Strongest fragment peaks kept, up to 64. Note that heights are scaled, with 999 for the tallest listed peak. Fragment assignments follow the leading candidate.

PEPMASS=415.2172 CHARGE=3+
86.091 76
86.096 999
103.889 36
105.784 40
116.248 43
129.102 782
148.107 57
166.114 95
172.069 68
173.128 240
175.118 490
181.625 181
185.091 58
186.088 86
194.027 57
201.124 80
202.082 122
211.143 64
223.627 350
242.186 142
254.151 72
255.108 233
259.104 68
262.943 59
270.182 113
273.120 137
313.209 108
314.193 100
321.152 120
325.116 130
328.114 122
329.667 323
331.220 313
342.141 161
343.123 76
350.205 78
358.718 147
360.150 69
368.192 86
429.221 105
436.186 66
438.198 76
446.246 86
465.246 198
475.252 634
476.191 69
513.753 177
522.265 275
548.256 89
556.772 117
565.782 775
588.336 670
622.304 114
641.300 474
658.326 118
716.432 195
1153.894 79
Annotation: 175.118 y1 +R, 331.220 y2 +R, 166.114 y2²⁺, 446.246 y3 +D, 223.627 y3²⁺, 658.326 y5 +PD, 329.667 y5²⁺, 465.246 y8²⁺ +GTL, 522.265 y9²⁺ +N, 565.782 y10²⁺ +S, 201.124 b2 +IS, 313.209 y2-H2O, 314.193 y2-NH3, 429.221 y3-NH3, 641.300 y5-NH3, 321.152 y5-NH3²⁺, 513.753 y9-NH3²⁺, 556.772 y10-H2O²⁺, 173.128 a2, 202.082 internal-SN, 211.143 internal-LP, 255.108 internal-NGT-H2O, 259.104 internal-SNG, 273.120 internal-NGT, 328.114 internal-PDD, 360.150 internal-SNGT, 86.096 imm L/I
Possible identities:
1. ISNGTLPDDRR, very strong, 99%
Modified residues: none; Precursor error: -1.5 ppm; Share of listed intensity explained: 58%; Backbone bonds with an ion: 7 of 10; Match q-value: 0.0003; Measured neutral mass: 1242.630 Da; Stretches of unproven order: G4-L6, P7-D8

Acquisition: Sample species: Arabidopsis thaliana. Protease: trypsin. Acquisition details: instrument Orbitrap Fusion, fragmentation HCD.